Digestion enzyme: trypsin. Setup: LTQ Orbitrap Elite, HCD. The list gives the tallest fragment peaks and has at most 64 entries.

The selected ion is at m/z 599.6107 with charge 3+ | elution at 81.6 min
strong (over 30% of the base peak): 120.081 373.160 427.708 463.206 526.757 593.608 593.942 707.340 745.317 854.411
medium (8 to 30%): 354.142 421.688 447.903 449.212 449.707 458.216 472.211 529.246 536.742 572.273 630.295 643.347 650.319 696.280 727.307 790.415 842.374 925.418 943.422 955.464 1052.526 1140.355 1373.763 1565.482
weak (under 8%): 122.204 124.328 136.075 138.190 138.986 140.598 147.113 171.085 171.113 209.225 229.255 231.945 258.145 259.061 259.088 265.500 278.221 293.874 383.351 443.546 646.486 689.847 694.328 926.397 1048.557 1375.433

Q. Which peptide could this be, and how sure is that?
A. YK[Succinyl]HTDPTFGM[Oxidation]DLQK, very high

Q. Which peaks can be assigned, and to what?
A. 147.113 [y(1)], 650.319 [y(5)], 707.340 [y(6)], 854.411 [y(7)], 427.708 [y(7)++], 955.464 [y(8)], 1052.526 [y(9)], 526.757 [y(9)++], 529.246 [b(3)], 630.295 [b(4)], 745.317 [b(5)], 373.160 [b(5)++], 842.374 [b(6)], 421.688 [b(6)++], 943.422 [b(7)], 472.211 [b(7)++], 258.145 [y(2)-NH3], 643.347 [y(6)-CH4SO], 790.415 [y(7)-CH4SO], 694.328 [y(12)-H2O++], 727.307 [b(5)-H2O], 925.418 [b(7)-H2O], 926.397 [b(7)-NH3], 463.206 [b(7)-H2O++], 536.742 [b(8)-H2O++], 696.280 [b(11)-H2O++], 593.608 [parent-H2O+++], 593.942 [parent-NH3+++], 354.142 [HTD internal], 120.081 [immonium F], 136.075 [immonium Y]

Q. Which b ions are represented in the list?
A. b3, b4, b5, b6 and b7.

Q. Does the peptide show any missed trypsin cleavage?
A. No, none.

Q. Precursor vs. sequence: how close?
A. Theoretical m/z = 599.6102, thus error = +0.9 ppm.